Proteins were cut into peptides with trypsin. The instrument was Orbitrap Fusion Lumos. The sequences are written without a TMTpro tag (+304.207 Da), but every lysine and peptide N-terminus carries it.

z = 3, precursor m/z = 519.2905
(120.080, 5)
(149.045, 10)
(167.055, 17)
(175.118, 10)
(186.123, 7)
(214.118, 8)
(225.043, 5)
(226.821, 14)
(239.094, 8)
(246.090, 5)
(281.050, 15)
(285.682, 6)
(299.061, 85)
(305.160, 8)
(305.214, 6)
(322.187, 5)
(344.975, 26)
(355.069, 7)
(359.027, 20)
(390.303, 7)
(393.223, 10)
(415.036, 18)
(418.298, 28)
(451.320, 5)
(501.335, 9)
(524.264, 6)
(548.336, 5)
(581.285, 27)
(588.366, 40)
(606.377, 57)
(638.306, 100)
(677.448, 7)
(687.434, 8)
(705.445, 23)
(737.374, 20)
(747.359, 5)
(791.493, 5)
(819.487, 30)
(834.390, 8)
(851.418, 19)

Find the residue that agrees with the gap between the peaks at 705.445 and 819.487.
Gap 114.042: asparagine (N), residue mass 114.043.

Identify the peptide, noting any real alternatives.
ITSVNVGGMAFR
Confidence: confident, 99%

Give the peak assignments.
638.306,y6
606.377,b3
588.366,b3-H2O
819.487,b5
418.298,b1
581.285,y5
705.445,b4
737.374,y7
851.418,y8
393.223,y3
175.118,y1
501.335,b2-H2O
687.434,b4-H2O
834.390,y8-NH3
305.160,y2-NH3
214.118,internal VN
677.448,a4
390.303,a1
186.123,internal VN-CO
524.264,y4
305.214,whole tag
322.187,y2
246.090,internal GGM
120.080,immonium F
791.493,a5

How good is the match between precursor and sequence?
That is an error of -1.0 ppm, since the calculated m/z is 519.2910.

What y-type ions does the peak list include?
y1, y2, y3, y4, y5, y6, y7 and y8.

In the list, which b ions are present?
b1, b3, b4 and b5.